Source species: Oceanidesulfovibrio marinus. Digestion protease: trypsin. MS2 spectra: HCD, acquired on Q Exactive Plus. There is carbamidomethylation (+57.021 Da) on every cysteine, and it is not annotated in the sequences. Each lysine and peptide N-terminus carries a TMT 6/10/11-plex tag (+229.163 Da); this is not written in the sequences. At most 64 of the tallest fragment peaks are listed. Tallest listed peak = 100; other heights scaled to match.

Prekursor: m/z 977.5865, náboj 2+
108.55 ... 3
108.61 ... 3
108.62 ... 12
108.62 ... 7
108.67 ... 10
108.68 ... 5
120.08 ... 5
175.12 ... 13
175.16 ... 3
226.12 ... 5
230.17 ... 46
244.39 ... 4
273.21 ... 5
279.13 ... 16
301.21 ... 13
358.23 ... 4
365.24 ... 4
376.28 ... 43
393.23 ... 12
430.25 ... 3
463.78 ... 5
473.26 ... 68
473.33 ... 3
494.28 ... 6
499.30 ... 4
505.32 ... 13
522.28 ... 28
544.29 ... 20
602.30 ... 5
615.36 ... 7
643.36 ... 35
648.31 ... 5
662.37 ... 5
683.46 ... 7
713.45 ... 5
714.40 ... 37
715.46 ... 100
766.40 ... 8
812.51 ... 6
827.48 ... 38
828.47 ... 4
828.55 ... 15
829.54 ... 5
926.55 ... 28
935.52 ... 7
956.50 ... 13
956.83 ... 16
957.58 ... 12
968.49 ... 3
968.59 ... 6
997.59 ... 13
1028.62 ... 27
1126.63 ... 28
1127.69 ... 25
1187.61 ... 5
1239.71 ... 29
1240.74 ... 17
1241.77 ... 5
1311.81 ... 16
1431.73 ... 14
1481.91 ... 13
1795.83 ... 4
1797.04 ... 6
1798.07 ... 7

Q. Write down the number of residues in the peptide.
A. 15 residues.

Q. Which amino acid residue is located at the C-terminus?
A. Lysine, symbol K.

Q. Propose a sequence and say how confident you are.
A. AGDAVAIVAEIPLEK - firm

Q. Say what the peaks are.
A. y4 715.46 | b3 473.26 | intact tag 230.17 | y1 376.28 | b7 827.48 | b6 714.40 | b5 643.36 | b11 1239.71 | b8 926.55 | b10 1126.63 | y7 1028.62 | y8 1127.69 | b4 544.29 | y10 1311.81 | y12 1481.91 | b9 997.59 | b1 301.21 | y2 505.32 | y6 957.58 | a5 615.36 | a1 273.21 | b2 358.23

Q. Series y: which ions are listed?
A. y1, y2, y4, y6, y7, y8, y10 and y12.

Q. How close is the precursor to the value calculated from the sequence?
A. Theoretical m/z = 977.5849, thus error = +1.6 ppm.

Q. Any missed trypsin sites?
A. No missed cleavages.